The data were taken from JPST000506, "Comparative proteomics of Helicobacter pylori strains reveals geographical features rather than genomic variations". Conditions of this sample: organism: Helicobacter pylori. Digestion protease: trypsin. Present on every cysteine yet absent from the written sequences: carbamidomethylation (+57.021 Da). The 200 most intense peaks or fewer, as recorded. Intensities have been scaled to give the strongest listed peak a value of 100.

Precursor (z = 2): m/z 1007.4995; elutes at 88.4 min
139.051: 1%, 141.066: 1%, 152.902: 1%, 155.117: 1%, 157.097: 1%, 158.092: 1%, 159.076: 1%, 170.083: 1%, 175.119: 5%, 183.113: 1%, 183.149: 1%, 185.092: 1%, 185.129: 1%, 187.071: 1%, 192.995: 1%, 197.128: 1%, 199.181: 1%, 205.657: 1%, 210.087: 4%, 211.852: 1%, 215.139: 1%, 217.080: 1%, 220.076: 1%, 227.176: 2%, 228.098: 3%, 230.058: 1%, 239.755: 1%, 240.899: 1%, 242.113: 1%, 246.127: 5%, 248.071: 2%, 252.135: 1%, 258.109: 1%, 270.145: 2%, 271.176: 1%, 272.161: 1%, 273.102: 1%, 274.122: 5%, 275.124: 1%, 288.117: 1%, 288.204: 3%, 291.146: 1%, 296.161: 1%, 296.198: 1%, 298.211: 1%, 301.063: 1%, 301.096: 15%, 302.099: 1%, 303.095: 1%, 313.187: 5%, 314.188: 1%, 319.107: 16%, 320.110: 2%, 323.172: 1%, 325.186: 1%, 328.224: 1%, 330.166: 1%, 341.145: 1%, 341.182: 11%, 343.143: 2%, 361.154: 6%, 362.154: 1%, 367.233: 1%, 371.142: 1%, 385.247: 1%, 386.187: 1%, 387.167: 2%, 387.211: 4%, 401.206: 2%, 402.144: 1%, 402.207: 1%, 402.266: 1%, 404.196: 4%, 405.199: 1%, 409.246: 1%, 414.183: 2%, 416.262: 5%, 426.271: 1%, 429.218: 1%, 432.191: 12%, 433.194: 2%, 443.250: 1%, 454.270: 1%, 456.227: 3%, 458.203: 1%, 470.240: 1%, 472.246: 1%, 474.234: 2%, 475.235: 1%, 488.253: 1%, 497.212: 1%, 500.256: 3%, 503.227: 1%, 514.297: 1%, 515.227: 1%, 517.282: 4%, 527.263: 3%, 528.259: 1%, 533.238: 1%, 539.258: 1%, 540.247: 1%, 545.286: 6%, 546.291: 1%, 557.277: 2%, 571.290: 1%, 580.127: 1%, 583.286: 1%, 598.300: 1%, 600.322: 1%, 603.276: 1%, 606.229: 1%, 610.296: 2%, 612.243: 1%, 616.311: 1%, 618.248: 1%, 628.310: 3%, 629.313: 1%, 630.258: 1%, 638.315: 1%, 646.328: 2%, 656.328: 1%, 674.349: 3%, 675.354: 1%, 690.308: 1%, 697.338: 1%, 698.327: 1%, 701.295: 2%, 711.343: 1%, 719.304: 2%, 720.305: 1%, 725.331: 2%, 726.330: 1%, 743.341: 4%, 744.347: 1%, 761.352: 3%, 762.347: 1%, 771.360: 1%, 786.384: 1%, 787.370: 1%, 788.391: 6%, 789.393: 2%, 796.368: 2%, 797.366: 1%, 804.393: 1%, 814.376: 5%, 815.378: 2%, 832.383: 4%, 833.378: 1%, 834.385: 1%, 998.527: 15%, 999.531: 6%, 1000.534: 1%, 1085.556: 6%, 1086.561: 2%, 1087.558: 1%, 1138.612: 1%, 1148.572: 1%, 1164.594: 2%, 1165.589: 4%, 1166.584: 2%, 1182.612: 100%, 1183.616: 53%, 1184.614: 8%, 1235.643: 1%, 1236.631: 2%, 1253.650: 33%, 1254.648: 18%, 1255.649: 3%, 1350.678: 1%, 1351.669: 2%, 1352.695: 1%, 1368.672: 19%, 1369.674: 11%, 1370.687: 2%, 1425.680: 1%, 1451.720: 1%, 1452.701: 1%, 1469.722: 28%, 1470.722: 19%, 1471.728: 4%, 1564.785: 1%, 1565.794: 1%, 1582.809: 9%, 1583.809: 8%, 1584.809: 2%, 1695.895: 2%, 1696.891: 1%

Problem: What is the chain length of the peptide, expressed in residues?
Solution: 18 residues long.

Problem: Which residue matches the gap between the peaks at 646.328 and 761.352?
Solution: With a residue mass of 115.027, aspartate (D) matches the gap of 115.024.

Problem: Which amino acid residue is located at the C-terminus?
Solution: Arginine (R)

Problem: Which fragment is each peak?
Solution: 141.066 -> b2-H2O, 157.097 -> int. PS-CO, 158.092 -> y1-NH3, 159.076 -> b2, 175.119 -> y1, 185.092 -> int. PS, 187.071 -> int. DA, 197.128 -> int. LT-H2O, 199.181 -> int. LL-CO, 215.139 -> int. LT, 217.080 -> int. TD, 220.076 -> int. SC-CO, 227.176 -> int. LL, 230.058 -> int. SC-H2O, 246.127 -> int. CL-CO, 248.071 -> int. SC, 258.109 -> int. EQ, 271.176 -> y2-NH3, 274.122 -> int. CL, 275.124 -> int. CL iso1, 288.117 -> int. TDA, 288.204 -> y2, 301.096 -> b3-H2O, 302.099 -> b3-H2O iso1, 319.107 -> b3, 320.110 -> b3 iso1, 325.186 -> int. PIN, 328.224 -> int. LLT, 330.166 -> int. LTD, 343.143 -> int. SCL-H2O, 361.154 -> int. SCL, 362.154 -> int. SCL iso1, 401.206 -> int. LTDA, 402.207 -> int. LTDA iso1, 404.196 -> a4, 405.199 -> a4 iso1, 414.183 -> b4-H2O, 416.262 -> y3, 432.191 -> b4, 433.194 -> b4 iso1, 443.250 -> int. LLTD, 488.253 -> int. CLLT, 527.263 -> b5-H2O, 628.310 -> b6-H2O, 629.313 -> b6-H2O iso1, 638.315 -> int. PSPINE, 646.328 -> b6, 674.349 -> y5, 675.354 -> y5 iso1, 743.341 -> b7-H2O, 744.347 -> b7-H2O iso1, 761.352 -> b7, 771.360 -> y6-NH3, 788.391 -> y6, 789.393 -> y6 iso1, 804.393 -> a8, 814.376 -> b8-H2O, 815.378 -> b8-H2O iso1, 832.383 -> b8, 998.527 -> y8, 999.531 -> y8 iso1, 1000.534 -> y8 iso2, 1085.556 -> y9, 1086.561 -> y9 iso1, 1087.558 -> y9 iso2, 1164.594 -> y10-H2O, 1165.589 -> y10-NH3, 1166.584 -> y10-NH3 iso1, 1182.612 -> y10, 1183.616 -> y10 iso1, 1184.614 -> y10 iso2, 1235.643 -> y11-H2O, 1236.631 -> y11-NH3, 1253.650 -> y11, 1254.648 -> y11 iso1, 1255.649 -> y11 iso2, 1350.678 -> y12-H2O, 1368.672 -> y12, 1369.674 -> y12 iso1, 1370.687 -> y12 iso2, 1451.720 -> y13-H2O, 1452.701 -> y13-NH3, 1564.785 -> y14-H2O, 1565.794 -> y14-H2O iso1, 1582.809 -> y14, 1583.809 -> y14 iso1, 1584.809 -> y14 iso2, 1695.895 -> y15, 1696.891 -> y15 iso1

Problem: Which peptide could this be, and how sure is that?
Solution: ASCLLTDAPSPINEEQLR
Probability correct: 0.99

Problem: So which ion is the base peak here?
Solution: That's y10 at m/z 1182.612, in other words the last 10 residues (PSPINEEQLR), charge 1+.